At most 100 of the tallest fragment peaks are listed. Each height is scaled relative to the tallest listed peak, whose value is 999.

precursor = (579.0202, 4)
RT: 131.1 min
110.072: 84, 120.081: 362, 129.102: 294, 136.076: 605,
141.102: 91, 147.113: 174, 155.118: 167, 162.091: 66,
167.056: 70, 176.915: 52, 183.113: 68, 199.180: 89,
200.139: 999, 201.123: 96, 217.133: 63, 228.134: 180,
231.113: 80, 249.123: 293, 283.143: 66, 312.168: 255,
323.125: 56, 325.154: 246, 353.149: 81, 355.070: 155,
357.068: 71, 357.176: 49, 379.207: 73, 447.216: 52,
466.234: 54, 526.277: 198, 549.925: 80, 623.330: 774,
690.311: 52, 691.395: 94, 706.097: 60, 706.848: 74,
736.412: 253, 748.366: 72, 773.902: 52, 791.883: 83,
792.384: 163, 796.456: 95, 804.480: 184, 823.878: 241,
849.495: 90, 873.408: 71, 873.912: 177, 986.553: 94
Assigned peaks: Imm-H (110.072); Imm-F (120.081); Imm-Y (136.076); a2 (200.139); b2 (228.134); y5(2+) (312.168); b3 (357.176); y3 (379.207); y4 (526.277); y5 (623.330); y11(2+) (706.848); y6 (736.412); y13-CH4SO(2+) (791.883); y13(2+) (823.878); y7 (849.495); y8 (986.553)
Peptide call: NIEFYSM[+15.9949]C[+57.0215]EHHILPFFGR, 0.99
Modified residues: oxidation on M7 and carbamidomethylation on C8
Formula: C106H149N27O28S2
Calculated monoisotopic mass: 2312.0507 Da
Matched intensity: 56%
Measured neutral mass: 2312.052 Da

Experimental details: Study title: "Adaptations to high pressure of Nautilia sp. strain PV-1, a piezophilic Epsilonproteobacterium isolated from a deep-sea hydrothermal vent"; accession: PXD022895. Organism: Nautilia sp. PV-1. Experimental condition: strain: PV-1; material: cells; genome: NZ_CP026530. Proteins were proteolysed with trypsin. Data acquired on Q Exactive HF.